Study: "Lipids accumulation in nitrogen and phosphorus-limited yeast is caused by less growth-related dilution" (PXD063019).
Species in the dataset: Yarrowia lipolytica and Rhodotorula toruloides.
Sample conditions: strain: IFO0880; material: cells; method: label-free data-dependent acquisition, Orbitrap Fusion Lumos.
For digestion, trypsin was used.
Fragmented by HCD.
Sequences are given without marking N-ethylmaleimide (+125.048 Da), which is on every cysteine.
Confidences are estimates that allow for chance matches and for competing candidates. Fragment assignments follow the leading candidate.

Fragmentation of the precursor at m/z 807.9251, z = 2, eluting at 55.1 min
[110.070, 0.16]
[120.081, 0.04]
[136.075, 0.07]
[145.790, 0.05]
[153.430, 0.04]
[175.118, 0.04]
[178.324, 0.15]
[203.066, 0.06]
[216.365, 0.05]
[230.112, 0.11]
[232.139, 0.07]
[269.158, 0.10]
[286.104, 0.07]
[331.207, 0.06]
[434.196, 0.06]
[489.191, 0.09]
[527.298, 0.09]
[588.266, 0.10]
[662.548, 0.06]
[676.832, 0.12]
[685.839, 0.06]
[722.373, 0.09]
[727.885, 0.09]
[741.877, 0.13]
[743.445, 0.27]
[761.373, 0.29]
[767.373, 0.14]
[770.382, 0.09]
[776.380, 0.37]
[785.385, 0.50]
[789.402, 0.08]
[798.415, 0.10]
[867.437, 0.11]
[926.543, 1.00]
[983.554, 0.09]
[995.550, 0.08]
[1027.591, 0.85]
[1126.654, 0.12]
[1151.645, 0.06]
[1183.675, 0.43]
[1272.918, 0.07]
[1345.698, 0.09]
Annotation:
926.543 → y9
1027.591 → y10
1183.675 → y12
1126.654 → y11
230.112 → int(TQ)
588.266 → b6
489.191 → b5
232.139 → y2
286.104 → b3-H2O
203.066 → b2
331.207 → y3
175.118 → y1
First choice: SDTQGVTPSALQVVGR
Conf.: very high, 99%
Mods: none; Explained intensity: 45%; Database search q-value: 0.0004